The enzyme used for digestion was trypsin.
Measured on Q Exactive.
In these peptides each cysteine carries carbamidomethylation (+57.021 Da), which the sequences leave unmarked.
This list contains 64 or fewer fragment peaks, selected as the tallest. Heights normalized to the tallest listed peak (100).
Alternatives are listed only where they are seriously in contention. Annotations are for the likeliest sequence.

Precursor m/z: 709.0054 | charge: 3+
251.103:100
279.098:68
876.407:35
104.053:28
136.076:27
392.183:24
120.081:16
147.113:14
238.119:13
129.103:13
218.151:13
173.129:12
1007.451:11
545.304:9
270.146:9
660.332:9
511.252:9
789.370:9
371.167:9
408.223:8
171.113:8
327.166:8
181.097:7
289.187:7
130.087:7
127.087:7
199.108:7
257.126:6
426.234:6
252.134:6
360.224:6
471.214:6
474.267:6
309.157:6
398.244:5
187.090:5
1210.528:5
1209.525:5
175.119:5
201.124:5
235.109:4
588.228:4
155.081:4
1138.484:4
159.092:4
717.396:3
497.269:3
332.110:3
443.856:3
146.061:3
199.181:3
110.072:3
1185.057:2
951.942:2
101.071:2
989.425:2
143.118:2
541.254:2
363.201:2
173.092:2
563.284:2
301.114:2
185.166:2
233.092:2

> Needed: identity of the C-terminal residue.
K, lysine.

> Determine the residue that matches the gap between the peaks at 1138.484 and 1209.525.
The distance between the peaks is 71.041, which fits the residue mass of alanine (A), 71.037.

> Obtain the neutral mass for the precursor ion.
(m/z − 1.00728) × 3 = 2123.994 Da.

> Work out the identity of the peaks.
147.113	y1 +K
218.151	y2 +A
289.187	y3 +A
360.224	y4 +A
474.267	y5 +N
545.304	y6 +A
660.332	y7 +D
789.370	y8 +E
876.407	y9 +S
1007.451	y10 +M
1138.484	y11 +M
1209.525	y12 +A
279.098	b2 +DY
392.183	b3 +L
129.103	y1-H2O
130.087	y1-NH3
201.124	y2-NH3
989.425	y10-H2O
251.103	a2
127.087	GP-CO internal
143.118	AV-CO internal
155.081	GP internal
171.113	AV internal
173.092	TA internal
181.097	PT-H2O internal
199.108	PT internal
252.134	PTA-H2O internal
257.126	ANA internal
270.146	PTA internal
301.114	DAN internal
327.166	GPTA internal
332.110	SED internal
104.053	imm M
136.076	imm Y
1210.528	y12 13C

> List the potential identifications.
DYLVGPTAVAMMSEDANAAAK, 99%

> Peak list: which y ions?
y1, y2, y3, y4, y5, y6, y7, y8, y9, y10, y11 and y12.